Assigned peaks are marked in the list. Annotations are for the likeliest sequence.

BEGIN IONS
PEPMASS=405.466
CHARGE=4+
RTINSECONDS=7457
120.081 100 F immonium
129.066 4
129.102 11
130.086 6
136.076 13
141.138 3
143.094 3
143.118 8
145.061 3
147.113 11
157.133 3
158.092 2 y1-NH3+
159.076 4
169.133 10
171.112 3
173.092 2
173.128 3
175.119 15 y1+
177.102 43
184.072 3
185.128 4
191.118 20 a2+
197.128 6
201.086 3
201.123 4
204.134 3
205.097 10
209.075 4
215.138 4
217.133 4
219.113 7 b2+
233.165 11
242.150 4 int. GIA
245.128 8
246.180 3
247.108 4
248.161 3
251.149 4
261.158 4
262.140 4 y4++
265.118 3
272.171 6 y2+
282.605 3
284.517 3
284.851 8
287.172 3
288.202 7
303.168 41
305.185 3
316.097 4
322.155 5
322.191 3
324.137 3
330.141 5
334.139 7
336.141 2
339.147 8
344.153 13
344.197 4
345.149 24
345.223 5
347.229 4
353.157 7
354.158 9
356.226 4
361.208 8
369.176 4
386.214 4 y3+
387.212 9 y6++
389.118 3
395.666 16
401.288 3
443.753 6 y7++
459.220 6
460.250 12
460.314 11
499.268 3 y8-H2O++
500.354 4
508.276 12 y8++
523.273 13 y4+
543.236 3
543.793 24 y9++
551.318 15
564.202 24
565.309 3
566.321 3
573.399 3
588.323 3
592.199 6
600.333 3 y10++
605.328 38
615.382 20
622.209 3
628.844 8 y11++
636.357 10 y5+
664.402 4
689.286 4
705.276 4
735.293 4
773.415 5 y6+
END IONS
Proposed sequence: AFGSGIAELHLHNPR
Assignment confidence: 99%
Formula: C72H111N23O20
Bond coverage: 12 of 14
Neutral mass: 1617.835 Da
Order not shown by the fragments: A1-F2, G3-S4

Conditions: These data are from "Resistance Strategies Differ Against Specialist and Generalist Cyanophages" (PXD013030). Sample conditions: organism: Synechococcus; treatment: cyanophage infection. Protease used: trypsin. The spectra come from Q Exactive, and fragmentation was by HCD.